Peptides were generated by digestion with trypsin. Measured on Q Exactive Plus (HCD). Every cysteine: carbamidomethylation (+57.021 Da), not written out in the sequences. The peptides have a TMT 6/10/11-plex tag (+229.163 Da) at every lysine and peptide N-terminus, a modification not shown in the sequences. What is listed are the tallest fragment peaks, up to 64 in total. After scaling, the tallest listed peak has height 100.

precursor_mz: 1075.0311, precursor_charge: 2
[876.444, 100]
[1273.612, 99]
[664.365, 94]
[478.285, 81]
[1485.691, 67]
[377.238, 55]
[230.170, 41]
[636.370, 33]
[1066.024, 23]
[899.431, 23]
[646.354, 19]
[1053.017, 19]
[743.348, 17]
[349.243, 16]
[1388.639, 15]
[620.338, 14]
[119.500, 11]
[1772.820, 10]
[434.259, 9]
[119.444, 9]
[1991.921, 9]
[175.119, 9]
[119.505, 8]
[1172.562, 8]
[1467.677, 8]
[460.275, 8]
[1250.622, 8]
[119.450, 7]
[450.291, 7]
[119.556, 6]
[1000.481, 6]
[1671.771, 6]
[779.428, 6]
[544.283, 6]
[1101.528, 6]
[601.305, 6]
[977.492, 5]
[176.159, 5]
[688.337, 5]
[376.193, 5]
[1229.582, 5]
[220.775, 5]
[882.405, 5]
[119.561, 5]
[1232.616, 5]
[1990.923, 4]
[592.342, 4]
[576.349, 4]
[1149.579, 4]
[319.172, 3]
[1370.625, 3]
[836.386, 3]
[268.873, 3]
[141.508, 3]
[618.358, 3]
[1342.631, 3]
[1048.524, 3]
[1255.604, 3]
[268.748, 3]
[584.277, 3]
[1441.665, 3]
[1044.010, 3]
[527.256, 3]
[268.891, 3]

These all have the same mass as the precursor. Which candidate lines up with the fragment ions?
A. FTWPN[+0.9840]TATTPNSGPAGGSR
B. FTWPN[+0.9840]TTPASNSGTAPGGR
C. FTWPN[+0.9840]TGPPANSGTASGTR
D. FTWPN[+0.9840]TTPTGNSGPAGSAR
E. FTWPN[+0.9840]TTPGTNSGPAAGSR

A - FTWPN[+0.9840]TATTPNSGPAGGSR. b and y ions matched: 25 for A, 14 for B, 14 for C, 14 for D and 16 for E.

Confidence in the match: almost certain
Ion assignments: {"175.119": "y1", "319.172": "y3", "376.193": "y4", "544.283": "y6", "601.305": "y7", "688.337": "y8", "899.431": "y10", "1000.481": "y11", "1101.528": "y12", "1172.562": "y13", "1273.612": "y14", "1388.639": "y15", "1485.691": "y16", "743.348": "y16^2", "1671.771": "y17", "836.386": "y17^2", "1772.820": "y18", "377.238": "b1", "478.285": "b2", "664.365": "b3", "876.444": "b5", "977.492": "b6", "1048.524": "b7", "1149.579": "b8", "1250.622": "b9", "527.256": "y6-NH3", "584.277": "y7-NH3", "882.405": "y10-NH3", "1255.604": "y14-H2O", "1370.625": "y15-H2O", "1467.677": "y16-H2O", "460.275": "b2-H2O", "646.354": "b3-H2O", "1232.616": "b9-H2O", "349.243": "a1", "450.291": "a2", "636.370": "a3", "1066.024": "parent-H2O^2", "230.170": "tag ion"}